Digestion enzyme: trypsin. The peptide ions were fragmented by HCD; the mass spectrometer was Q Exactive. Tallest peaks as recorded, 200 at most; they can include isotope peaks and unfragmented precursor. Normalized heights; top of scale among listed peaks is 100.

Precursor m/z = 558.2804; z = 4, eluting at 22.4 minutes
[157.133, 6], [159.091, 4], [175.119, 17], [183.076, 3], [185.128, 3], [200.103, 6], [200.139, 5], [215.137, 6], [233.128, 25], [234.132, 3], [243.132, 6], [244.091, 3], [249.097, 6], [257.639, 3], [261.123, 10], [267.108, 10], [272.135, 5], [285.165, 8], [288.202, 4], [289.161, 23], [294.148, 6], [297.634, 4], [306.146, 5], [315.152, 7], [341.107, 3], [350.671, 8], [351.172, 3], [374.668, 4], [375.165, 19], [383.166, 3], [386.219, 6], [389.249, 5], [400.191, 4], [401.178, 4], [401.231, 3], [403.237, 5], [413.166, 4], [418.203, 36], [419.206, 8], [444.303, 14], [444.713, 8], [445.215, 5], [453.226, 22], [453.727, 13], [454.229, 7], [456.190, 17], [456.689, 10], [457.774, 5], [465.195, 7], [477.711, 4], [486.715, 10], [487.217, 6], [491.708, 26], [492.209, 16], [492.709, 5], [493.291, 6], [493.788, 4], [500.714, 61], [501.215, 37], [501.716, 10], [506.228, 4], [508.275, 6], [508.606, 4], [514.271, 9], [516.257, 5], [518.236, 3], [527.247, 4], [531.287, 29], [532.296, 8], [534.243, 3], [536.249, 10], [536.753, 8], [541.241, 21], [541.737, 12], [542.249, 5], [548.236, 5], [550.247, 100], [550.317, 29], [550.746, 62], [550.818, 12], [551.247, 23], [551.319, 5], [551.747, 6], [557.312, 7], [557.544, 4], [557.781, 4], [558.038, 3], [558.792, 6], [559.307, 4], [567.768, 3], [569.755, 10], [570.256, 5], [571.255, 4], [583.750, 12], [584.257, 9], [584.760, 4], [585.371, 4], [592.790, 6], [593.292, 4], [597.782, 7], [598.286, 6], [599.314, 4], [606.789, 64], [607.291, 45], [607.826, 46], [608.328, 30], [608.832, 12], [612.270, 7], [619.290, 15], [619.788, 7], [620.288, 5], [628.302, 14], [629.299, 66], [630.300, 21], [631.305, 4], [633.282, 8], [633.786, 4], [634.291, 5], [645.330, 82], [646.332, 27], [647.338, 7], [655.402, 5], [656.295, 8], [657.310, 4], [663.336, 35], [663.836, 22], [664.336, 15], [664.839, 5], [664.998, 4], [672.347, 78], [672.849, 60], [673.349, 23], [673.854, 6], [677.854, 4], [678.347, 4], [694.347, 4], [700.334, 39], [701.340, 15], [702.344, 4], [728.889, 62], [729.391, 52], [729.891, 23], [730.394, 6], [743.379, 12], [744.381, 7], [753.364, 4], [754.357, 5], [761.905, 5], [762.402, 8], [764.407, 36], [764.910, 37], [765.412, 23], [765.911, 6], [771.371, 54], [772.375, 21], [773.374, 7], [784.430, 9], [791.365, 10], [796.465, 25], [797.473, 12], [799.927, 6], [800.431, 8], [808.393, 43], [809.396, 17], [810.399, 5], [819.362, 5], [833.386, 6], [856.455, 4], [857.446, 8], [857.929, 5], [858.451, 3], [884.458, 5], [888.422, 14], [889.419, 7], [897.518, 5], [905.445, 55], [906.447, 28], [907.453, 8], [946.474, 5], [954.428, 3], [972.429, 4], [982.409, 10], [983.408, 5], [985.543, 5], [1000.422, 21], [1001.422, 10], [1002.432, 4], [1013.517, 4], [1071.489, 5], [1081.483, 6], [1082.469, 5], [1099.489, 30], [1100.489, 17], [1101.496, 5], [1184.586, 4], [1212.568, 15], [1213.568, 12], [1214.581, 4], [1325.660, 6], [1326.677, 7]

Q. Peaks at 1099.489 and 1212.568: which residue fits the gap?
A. The step is 113.079; leucine or isoleucine (L/I) has residue mass 113.084 and matches it.

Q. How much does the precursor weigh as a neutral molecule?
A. The m/z less the proton mass (1.00728), all multiplied by 4, is 2229.092 Da.

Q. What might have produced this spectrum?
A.
1. EHYDRGNGAVLLPYNIENR (confidence 99%)

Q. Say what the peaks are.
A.
175.119  y1
215.137  internal IE-CO
233.128  internal PY-CO
234.132  internal PY-CO isotope
243.132  internal IE
244.091  internal EN
249.097  b2-H2O
261.123  internal PY
267.108  b2
272.135  y2-NH3
289.161  y2
375.165  internal PYN
400.191  y3-H2O
401.178  y3-NH3
418.203  y3
419.206  y3 isotope
444.713  y7-NH3++
445.215  y7-NH3++ isotope
453.226  y7++
453.727  y7++ isotope
454.229  y7++ 2nd isotope
456.190  b8-H2O++
456.689  b8-H2O++ isotope
465.195  b8++
491.708  b9-H2O++
492.209  b9-H2O++ isotope
492.709  b9-H2O++ 2nd isotope
500.714  b9++
501.215  b9++ isotope
501.716  b9++ 2nd isotope
531.287  y4
541.241  b10-H2O++
550.247  b10++
550.746  b10++ isotope
551.247  b10++ 2nd isotope
551.747  b10++ 3rd isotope
597.782  b11-H2O++
598.286  b11-H2O++ isotope
606.789  b11++
607.291  b11++ isotope
628.302  y5-NH3
645.330  y5
646.332  y5 isotope
647.338  y5 2nd isotope
663.336  b12++
663.836  b12++ isotope
664.336  b12++ 2nd isotope
664.839  b12++ 3rd isotope
791.365  y6-NH3
808.393  y6
809.396  y6 isotope
810.399  y6 2nd isotope
888.422  y7-NH3
889.419  y7-NH3 isotope
905.445  y7
906.447  y7 isotope
907.453  y7 2nd isotope
972.429  a9
982.409  b9-H2O
983.408  b9-H2O isotope
1000.422  b9
1001.422  b9 isotope
1002.432  b9 2nd isotope
1071.489  a10
1081.483  b10-H2O
1082.469  b10-NH3
1099.489  b10
1100.489  b10 isotope
1101.496  b10 2nd isotope
1212.568  b11
1213.568  b11 isotope
1214.581  b11 2nd isotope
1325.660  b12
Further peaks fit a co-eluting peptide: RQTQDAALEDNALEIDRLR, 4+, precursor 557.54. Ions: b2 285.165, y2 288.202, y3 444.303, b4 514.271, b5 629.299, b6 700.334, b7 771.371, b8 884.458